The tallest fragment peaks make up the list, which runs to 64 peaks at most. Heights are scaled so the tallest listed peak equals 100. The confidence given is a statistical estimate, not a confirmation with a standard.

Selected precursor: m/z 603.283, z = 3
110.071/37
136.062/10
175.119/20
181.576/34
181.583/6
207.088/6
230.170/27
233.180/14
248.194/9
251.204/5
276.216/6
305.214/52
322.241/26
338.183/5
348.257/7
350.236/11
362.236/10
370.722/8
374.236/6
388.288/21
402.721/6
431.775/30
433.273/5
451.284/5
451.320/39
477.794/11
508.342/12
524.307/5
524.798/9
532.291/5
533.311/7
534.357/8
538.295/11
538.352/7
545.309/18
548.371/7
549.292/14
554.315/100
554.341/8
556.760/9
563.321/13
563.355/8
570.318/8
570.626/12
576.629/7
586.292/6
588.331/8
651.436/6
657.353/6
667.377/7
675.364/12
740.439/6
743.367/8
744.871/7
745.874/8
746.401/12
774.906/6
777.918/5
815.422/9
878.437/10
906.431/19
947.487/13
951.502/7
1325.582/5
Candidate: (tmtpro)-GPESAC(cam)HS(ph)M(ox)K(tmtpro) [near certain, 99%]
Molecular formula: C59[13C]14H121N16[15N]4O26PS2
Theoretical neutral mass: 1806.8291 Da
Backbone bonds with an ion: 6 of 9
Protein's organism: Mus musculus
Measured neutral mass: 1806.827 Da
Fragment annotation: {"451.320": "y1", "362.236": "b1", "588.331": "b3", "675.364": "b4", "746.401": "b5", "906.431": "b6", "534.357": "y2-CH4SO", "667.377": "y3-H3PO4", "402.721": "y4-H3PO4++", "570.318": "b3-H2O", "657.353": "b4-H2O", "556.760": "b8-H3PO4++", "878.437": "a6", "570.626": "precursor-H3PO4+++", "110.071": "H immonium", "305.214": "intact tag"}

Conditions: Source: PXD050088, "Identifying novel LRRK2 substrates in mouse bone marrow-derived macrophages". Sample species: Mus musculus. The sample: material: bone marrow-derived macrophages. Enzyme used for proteolysis: trypsin. Mass spectrometer: Orbitrap Eclipse. Fragmentation method: HCD.